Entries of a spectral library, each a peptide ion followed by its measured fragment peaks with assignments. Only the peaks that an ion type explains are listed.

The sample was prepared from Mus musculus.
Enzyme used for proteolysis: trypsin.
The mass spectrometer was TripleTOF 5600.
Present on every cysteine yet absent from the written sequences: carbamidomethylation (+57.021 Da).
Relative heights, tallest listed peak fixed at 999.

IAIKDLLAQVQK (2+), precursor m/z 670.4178
	129.101/869 <y1-H2O>
	147.115/478 <y1>
	185.129/597 <b2>
	258.147/762 <y2-NH3>
	335.194/999 <y6-NH3^2+>
	374.239/714 <y3>
	521.820/478 <y9^2+>
	541.338/876 <b5>
	686.419/421 <y6>
	799.489/580 <y7>
	838.546/500 <b8>
	914.533/896 <y8>
Probability: 0.99